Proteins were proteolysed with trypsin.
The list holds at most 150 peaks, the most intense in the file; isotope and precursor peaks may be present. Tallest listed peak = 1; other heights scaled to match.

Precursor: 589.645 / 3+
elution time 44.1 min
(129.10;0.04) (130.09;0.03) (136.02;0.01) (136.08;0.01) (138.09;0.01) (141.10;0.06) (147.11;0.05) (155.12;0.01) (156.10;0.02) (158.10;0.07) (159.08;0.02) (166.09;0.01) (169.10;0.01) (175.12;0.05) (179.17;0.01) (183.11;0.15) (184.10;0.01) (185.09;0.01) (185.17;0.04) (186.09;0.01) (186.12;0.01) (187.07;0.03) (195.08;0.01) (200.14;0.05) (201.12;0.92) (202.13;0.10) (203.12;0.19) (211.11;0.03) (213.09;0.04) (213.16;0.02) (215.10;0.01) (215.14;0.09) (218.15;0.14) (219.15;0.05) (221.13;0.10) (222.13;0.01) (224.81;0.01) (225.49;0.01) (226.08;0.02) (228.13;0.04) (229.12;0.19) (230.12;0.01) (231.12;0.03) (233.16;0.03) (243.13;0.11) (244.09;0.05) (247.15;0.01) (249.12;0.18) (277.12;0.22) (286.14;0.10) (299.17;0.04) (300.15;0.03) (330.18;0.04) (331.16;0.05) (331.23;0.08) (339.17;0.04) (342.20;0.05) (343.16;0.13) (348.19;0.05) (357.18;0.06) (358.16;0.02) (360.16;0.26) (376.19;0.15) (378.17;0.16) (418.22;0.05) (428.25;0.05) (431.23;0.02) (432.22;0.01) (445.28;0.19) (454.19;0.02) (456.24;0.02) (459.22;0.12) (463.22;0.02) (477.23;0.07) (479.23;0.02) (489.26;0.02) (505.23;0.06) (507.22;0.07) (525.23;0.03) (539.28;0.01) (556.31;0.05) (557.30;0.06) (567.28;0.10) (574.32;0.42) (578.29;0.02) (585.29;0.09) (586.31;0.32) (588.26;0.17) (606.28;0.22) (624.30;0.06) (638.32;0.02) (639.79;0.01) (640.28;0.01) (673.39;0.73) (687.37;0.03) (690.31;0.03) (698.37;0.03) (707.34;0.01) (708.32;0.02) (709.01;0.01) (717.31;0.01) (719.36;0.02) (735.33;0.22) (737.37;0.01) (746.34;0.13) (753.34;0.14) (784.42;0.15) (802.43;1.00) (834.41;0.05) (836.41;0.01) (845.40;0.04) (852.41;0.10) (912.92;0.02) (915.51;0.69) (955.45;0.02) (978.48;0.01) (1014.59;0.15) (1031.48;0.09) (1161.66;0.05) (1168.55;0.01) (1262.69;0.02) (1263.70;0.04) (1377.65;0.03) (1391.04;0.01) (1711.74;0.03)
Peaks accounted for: 129.10 [y1-H2O], 130.09 [y1-NH3], 147.11 [y1], 185.17 [internal VI-CO], 200.14 [y2-H2O], 201.12 [a2], 202.13 [a2 M+1], 211.11 [b2-H2O], 213.16 [internal VI], 215.14 [internal IE-CO], 218.15 [y2], 219.15 [internal FV-CO], 221.13 [internal TF-CO], 222.13 [internal TF-CO M+1], 226.08 [internal EN-H2O], 228.13 [internal NL], 229.12 [b2], 230.12 [b2 M+1], 243.13 [internal IE], 244.09 [internal EN], 247.15 [internal FV], 249.12 [internal TF], 277.12 [internal FE], 299.17 [internal NLA], 331.23 [y3], 339.17 [internal ENL-H2O], 342.20 [internal VIE], 343.16 [internal VEN], 348.19 [a3], 357.18 [internal ENL], 358.16 [internal EVE], 360.16 [internal FET-H2O], 376.19 [b3], 378.17 [internal FET], 428.25 [y4-NH3], 445.28 [y4], 456.24 [internal VENL], 477.23 [a4], 505.23 [b4], 525.23 [internal FETF], 556.31 [y5-H2O], 557.30 [y5-NH3], 574.32 [y5], 673.39 [y6], 687.37 [y12-H2O^2+], 735.33 [b6-H2O], 753.34 [b6], 784.42 [y7-H2O], 802.43 [y7], 834.41 [b7-H2O], 852.41 [b7], 915.51 [y8], 1014.59 [y9], 1161.66 [y10], 1262.69 [y11]
Call: DLFETFVIEVENLAK
Confidence: 99%
Mods: none | Calculated monoisotopic mass: 1765.9138 Da | Share of listed intensity explained: 72% | Bonds covered: 13 of 14 | From protein: 4-hydroxy-3-methylbut-2-en-1-yl diphosphate synthase (flavodoxin) (ispG, O25342) | Taxon: Helicobacter pylori | Observed mass: 1765.913 Da | Order taken from the database: D1-L2